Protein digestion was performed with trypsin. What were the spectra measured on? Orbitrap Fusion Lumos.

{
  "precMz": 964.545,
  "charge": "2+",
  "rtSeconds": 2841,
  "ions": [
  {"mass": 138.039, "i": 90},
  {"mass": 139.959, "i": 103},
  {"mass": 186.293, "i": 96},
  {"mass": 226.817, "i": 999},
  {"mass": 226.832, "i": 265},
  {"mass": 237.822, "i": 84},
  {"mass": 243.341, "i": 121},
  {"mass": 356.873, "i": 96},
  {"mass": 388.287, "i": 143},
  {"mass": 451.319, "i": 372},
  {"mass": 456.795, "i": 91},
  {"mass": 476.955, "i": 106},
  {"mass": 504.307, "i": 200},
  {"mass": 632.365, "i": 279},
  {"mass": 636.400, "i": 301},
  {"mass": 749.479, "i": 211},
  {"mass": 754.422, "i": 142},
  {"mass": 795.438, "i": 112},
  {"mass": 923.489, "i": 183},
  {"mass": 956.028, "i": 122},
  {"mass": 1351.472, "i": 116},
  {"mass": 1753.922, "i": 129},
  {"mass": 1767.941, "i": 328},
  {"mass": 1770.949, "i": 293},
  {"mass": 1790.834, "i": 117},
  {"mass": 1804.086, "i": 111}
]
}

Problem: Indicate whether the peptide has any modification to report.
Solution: Yes. To be listed: a TMTpro tag on the N-terminus and a TMTpro tag on K11.

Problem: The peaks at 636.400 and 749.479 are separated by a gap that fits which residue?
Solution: For a gap of 113.079, the match is leucine or isoleucine (L/I), with residue mass 113.084.

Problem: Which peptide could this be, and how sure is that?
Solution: (+304.21)-AQQYQQQLGQK(+304.21)
ID confidence: firm

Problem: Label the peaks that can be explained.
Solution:
mz,ion
451.319,y1
504.307,b2
632.365,b3
636.400,y3
749.479,y4
795.438,b4
923.489,b5
956.028,parent-NH3(2+)

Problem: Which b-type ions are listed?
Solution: b2, b3, b4 and b5.

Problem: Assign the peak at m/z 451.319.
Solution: The ion y1 accounts for m/z 451.319: the last residue (K), charge 1+.